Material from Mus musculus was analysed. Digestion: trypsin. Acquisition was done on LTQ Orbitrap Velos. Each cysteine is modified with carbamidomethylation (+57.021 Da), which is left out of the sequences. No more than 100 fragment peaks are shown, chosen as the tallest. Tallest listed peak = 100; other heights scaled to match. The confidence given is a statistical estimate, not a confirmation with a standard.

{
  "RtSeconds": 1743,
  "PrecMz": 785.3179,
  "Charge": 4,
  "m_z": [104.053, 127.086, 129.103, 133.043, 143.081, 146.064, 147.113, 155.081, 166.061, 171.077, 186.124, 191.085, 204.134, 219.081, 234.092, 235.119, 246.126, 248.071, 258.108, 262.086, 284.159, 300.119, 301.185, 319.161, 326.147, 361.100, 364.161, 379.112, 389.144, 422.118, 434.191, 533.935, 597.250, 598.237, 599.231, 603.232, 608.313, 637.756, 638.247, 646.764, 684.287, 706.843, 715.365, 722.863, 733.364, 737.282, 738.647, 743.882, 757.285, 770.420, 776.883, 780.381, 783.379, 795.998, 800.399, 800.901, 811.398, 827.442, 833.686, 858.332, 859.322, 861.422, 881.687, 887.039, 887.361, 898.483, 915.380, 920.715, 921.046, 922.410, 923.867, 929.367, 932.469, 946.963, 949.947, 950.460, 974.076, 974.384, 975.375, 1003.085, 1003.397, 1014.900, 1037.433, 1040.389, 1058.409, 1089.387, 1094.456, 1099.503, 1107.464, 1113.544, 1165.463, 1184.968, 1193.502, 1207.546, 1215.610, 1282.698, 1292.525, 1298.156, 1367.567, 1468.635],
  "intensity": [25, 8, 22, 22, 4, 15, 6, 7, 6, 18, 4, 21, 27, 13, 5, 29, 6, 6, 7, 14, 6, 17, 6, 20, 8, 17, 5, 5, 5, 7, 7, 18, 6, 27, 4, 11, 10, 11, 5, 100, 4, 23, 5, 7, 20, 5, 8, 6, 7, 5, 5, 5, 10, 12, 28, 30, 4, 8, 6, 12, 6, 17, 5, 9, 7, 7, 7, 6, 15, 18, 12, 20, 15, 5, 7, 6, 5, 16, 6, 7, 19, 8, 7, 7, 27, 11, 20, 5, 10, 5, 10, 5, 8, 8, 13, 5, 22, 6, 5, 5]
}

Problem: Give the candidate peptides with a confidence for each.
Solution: MSCTCLGN[Deamidated]GKGEFKCDPHEATCYDDGK
Certainty: 90%
Runners-up: MSCTCLGNGKGEFKCDPHEATCYDDGK with an M+1 precursor, probability 5%

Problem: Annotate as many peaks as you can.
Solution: M immonium = 104.053, y1-H2O+ = 129.103, C(cam) immonium = 133.043, y1+ = 147.113, y2-H2O+ = 186.124, a2+ = 191.085, y2+ = 204.134, b2+ = 219.081, internal CT-CO = 234.092, internal PH = 235.119, internal SC = 248.071, internal CT = 262.086, y3+ = 319.161, b3-H2O+ = 361.100, internal PHE = 364.161, b3+ = 379.112, internal CTC = 422.118, y4+ = 434.191, y5+ = 597.250, y10++ = 598.237, y11-H2O++ = 637.756, y11-NH3++ = 638.247, y11++ = 646.764, y19+++ = 738.647, y6+ = 757.285, y21+++ = 795.998, y22+++ = 833.686, y7+ = 858.332, y23+++ = 887.039, y24+++ = 920.715, y24+++ M+1 = 921.046, b16++ = 923.867, y8+ = 929.367, y25+++ = 974.076, y26+++ = 1003.085, y17++ = 1014.900, y9-H2O+ = 1040.389, y9+ = 1058.409, y19++ = 1107.464, y21-NH3++ = 1184.968, y21++ = 1193.502, y11+ = 1292.525

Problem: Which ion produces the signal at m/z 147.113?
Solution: Ion y1+ is the peak at m/z 147.113: the last residue (K), charge 1+.

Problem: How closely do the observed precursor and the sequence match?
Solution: The calculated m/z is 785.3146, so the error is +4.2 ppm.

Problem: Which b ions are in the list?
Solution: b2, b3 and b16.